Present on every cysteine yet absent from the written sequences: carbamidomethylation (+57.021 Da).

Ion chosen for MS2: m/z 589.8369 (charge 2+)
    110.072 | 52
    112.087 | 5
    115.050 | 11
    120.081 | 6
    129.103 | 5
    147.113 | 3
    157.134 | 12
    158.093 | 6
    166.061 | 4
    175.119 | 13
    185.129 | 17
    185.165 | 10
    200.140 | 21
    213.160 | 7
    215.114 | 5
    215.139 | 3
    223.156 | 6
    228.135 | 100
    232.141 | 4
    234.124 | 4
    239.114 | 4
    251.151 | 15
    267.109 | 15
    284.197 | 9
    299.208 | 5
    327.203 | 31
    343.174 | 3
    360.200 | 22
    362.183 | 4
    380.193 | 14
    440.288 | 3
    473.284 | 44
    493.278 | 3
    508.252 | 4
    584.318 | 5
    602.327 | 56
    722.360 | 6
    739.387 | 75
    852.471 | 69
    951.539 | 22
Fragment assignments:
110.07 → immonium H
112.09 → immonium R-NH3
115.05 → b1
158.09 → y1-NH3
175.12 → y1
185.17 → int(LV-CO)
200.14 → a2
213.16 → int(LV)
215.11 → y2-NH3
223.16 → int(LH-CO)
228.14 → b2
232.14 → y2
239.11 → int(HE-CO)
251.15 → int(LH)
267.11 → int(HE)
299.21 → a3
327.20 → b3
343.17 → y4-NH3
360.20 → y4
362.18 → int(LHE-H2O)
380.19 → int(LHE)
440.29 → b4
473.28 → y5
493.28 → int(LHEL)
584.32 → y6-H2O
602.33 → y6
722.36 → y7-NH3
739.39 → y7
852.47 → y8
951.54 → y9
Putative peptide: (+43.01)-ALVLHELGAGR
Certainty: 0.99
Alternative assignments: -
Chemical formula: C51H87N17O15 | Intensity explained: 90% | Cleavages seen: 9 of 10 | From protein: Thymidine phosphorylase (TYMP, P19971) | Protein positions: 398-408

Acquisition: The biological source of the sample is Homo sapiens. The sample: clinical group: histologically normal; time: adult; material: B cells; extract: basic reversed-phase peptide fractionation; method: basic reversed-phase fractionation, LTQ Orbitrap Velos; fraction: 01. The data were collected using HCD fragmentation.